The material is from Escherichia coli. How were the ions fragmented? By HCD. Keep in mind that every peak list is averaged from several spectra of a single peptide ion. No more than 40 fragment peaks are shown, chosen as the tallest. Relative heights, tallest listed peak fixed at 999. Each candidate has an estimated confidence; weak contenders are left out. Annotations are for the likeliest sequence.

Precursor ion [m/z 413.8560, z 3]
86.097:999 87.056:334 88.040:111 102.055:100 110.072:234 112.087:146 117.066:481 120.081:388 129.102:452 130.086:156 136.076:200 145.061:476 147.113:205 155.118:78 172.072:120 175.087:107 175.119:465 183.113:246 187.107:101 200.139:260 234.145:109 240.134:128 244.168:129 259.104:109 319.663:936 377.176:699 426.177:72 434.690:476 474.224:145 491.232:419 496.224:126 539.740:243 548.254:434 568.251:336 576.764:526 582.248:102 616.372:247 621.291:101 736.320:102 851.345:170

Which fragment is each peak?
- 86.097: L/I immonium
- 87.056: N immonium
- 88.040: D immonium
- 112.087: R-NH3 immonium
- 117.066: a2
- 120.081: F immonium
- 145.061: b2
- 172.072: int. GN
- 175.119: y1
- 259.104: b3
- 319.663: y4²⁺
- 377.176: y5²⁺
- 426.177: y6-NH3²⁺
- 434.690: y6²⁺
- 474.224: y3-NH3
- 539.740: y8-NH3²⁺
- 548.254: y8²⁺
- 568.251: y9-NH3²⁺
- 576.764: y9²⁺
- 621.291: y4-NH3
- 736.320: y5-NH3
- 851.345: y6-NH3

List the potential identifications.
SGNIDDFC(cam)RR
Chance of being right: 0.99

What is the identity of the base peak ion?
The peak at m/z 86.097 is the ion L/I immonium, which here means the immonium ion of leucine or isoleucine.